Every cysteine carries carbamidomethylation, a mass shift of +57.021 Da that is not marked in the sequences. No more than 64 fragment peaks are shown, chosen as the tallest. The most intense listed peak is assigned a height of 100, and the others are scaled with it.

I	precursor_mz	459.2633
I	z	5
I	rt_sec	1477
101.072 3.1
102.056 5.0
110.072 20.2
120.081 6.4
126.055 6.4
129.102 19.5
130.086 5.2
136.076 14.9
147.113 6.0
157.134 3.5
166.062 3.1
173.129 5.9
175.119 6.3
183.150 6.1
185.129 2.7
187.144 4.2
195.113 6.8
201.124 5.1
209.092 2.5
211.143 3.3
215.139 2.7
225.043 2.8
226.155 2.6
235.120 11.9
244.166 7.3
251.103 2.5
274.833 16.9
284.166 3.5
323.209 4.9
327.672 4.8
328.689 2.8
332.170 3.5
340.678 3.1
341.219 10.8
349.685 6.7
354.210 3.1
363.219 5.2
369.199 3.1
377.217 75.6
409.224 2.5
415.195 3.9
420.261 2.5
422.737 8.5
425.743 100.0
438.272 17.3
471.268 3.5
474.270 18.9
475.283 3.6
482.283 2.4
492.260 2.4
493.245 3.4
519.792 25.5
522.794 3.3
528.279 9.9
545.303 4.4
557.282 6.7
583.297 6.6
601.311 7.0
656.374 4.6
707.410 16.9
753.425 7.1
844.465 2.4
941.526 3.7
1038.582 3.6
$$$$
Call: REEIKPPPPPLPPHPATPPPK (confident)
Molecular formula: C108H170N28O27
Monoisotopic mass: 2291.2790 Da
Error: +0.5 ppm
Ion assignments: 425.74 is b7^2, 377.22 is b6^2, 519.79 is y10^2, 110.07 is imm. H, 129.10 is y1-H2O, 474.27 is b8^2, 438.27 is y4, 707.41 is y7, 235.12 is internal-PH, 341.22 is y3, 528.28 is b4, 422.74 is y8^2, 244.17 is y2, 753.43 is b6, 601.31 is internal-PPHPAT, 195.11 is internal-PP, 183.15 is internal-PL-CO, 147.11 is y1, 130.09 is y1-NH3, 102.06 is imm. E, 323.21 is y3-H2O, 656.37 is b5, 415.20 is b3, 941.53 is y9, 1038.58 is y10, 471.27 is y9^2, 284.17 is b7^3, 332.17 is internal-PPH, 211.14 is internal-PL, 522.79 is b9^2, 354.21 is y7^2, 328.69 is b5^2, 226.16 is y2-H2O, 420.26 is y4-H2O, 844.47 is y8

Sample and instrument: The biological material was derived from Homo sapiens. Sample details: material: ejaculated spermatozoa. The spectra were recorded with HCD fragmentation.